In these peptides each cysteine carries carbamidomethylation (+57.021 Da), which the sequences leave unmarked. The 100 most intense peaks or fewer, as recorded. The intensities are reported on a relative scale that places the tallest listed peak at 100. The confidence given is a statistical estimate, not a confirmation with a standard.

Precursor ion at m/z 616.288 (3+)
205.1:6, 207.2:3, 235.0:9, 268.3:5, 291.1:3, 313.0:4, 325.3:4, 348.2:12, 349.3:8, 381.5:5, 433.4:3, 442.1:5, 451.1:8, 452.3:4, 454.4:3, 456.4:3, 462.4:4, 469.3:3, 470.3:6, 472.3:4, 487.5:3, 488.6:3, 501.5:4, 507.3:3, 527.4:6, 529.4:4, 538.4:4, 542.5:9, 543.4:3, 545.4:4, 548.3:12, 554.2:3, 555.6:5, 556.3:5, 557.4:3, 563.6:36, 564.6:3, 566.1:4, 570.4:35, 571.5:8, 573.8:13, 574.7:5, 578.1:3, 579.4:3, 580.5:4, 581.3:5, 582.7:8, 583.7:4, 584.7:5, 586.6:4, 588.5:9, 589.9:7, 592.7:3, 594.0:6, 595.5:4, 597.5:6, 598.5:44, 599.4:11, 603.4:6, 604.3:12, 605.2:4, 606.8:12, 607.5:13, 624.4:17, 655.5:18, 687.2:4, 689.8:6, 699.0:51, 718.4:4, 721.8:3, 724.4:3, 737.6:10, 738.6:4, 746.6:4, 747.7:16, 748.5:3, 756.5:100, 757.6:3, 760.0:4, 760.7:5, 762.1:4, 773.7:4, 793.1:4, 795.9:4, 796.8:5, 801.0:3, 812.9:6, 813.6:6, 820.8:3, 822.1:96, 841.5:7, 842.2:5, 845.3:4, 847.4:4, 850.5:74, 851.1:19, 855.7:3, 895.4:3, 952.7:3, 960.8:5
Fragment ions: 268.3 y2 +LK[+8.0142] | 325.3 y3 +G | 527.4 y5 +SD | 624.4 y6 +P | 737.6 y7 +L | 952.7 y9 +SQ | 573.8 y11 2+ +GH | 655.5 y12 2+ +Y | 699.0 y13 2+ +S | 756.5 y14 2+ +D | 822.1 y15 2+ +M | 850.5 y16 2+ +G | 205.1 b2 +FG | 451.1 b4 +MD | 895.4 b8 | 607.5 y6-NH3 | 747.7 y14-H2O 2+ | 738.6 y7 isotope
Likeliest peptide: FGMDSYGHSQLPSDGLK[+8.0142] (prob. 0.99)
Formula: C74[13C]6H119N19[15N]2O27S | Monoisotopic mass: 1845.8447 Da | Bond coverage: 12 of 16 | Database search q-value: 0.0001 | From protein: Sigma factor sigB regulation protein (rsbU, A0A0H3KE27) | Protein positions: 169-185 | Taxon: Staphylococcus aureus | Neutral mass: 1845.842 Da | Order taken from the database: G7-H8, S9-Q10, S13-D14, L16-K17

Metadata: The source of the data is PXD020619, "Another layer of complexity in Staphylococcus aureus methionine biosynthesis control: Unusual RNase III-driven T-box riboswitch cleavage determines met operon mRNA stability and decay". This sample is of Staphylococcus aureus subsp. aureus str. Newman origin. enzyme=trypsin. Ion dissociation was performed by CID. Low-resolution MS/MS; allow 0.5 m/z on fragment masses.